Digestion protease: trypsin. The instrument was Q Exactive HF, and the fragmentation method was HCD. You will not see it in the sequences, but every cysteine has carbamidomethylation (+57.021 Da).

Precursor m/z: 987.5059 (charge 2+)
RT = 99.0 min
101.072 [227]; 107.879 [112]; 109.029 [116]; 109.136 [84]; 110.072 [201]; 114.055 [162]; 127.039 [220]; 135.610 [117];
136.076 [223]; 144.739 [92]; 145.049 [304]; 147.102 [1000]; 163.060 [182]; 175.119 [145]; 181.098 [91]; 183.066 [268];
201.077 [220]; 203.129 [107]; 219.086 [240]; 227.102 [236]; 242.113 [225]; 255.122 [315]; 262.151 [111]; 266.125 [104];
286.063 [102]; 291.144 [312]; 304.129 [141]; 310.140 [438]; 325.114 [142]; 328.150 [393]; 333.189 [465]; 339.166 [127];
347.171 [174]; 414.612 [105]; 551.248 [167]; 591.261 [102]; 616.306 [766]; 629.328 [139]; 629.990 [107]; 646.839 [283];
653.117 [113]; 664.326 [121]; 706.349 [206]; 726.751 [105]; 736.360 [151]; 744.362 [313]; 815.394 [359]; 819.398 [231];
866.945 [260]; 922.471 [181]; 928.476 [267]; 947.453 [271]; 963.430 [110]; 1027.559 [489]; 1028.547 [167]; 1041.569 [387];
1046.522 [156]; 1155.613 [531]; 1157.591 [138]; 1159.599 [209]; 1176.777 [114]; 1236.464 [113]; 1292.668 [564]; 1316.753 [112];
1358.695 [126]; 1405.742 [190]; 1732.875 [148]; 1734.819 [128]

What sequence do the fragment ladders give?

Given a precursor m/z of 987.5059 and a charge of 2+, the neutral mass equals 1972.997 Da.

Here is the y series, read from the C-terminus and starting from water plus a proton (19.018):
y1 175.119: +156.101 = R
y2 262.151: +87.032 = S
y3 333.189: +71.038 = A
y ion 616.306: +283.117 = possibly P + W (order not shown)
y ion 744.362: +128.056 = Q
y ion 815.394: +71.032 = A
y ion 928.476: +113.082 = L/I
y ion 1027.559: +99.083 = V
y ion 1155.613: +128.054 = Q
y ion 1292.668: +137.055 = H
y ion 1405.742: +113.074 = L/I
y ion 1732.875: +327.133 = a stretch of undetermined residues
From the final y ion to the full peptide (MH+): 241.13 = possibly L/I + Q (order not shown)

b series read N-terminus first; origin at a proton (1.007):
b1 114.055: +113.048 = A with the terminal +42.01
b2 242.113: +128.058 = Q
b3 339.166: +97.053 = P
b ion 819.398: +480.232 = a stretch of undetermined residues
b ion 947.453: +128.055 = Q
b ion 1046.522: +99.069 = V
b ion 1159.599: +113.077 = L/I
b ion 1358.695: +199.096 = possibly A + Q (order not shown)

The complement of y 1405.742 lies 230.10 from b 339.166: possibly E + T, or M + V (order not shown)

What the steps support is [Acetyl]-AQP{230.10}LHQVLAQ{283.117}ASR; they leave the rest open. Read L as L or I.

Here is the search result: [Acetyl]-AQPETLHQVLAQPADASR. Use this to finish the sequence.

230.10 = ET (calculated 230.090)
283.117 = PAD (calculated 283.117)
The whole peptide comes to 1972.997 Da, against 1972.997 measured.

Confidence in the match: 0.99
Interpreted peaks: 175.119 is y1, 262.151 is y2, 333.189 is y3, 616.306 is y6, 744.362 is y7, 815.394 is y8, 928.476 is y9, 1027.559 is y10, 1155.613 is y11, 1292.668 is y12, 646.839 is y12 2+, 1405.742 is y13, 1732.875 is y16, 866.945 is y16 2+, 114.055 is b1, 242.113 is b2, 339.166 is b3, 819.398 is b7, 947.453 is b8, 1046.522 is b9, 1159.599 is b10, 1358.695 is b12, 922.471 is y17-NH3 2+, 551.248 is b5-H2O, 664.326 is b6-H2O, 227.102 is int. PE, 266.125 is int. HQ, 310.140 is int. PET-H2O, 328.150 is int. PET, 706.349 is int. PETLHQ, 101.072 is imm. Q, 110.072 is imm. H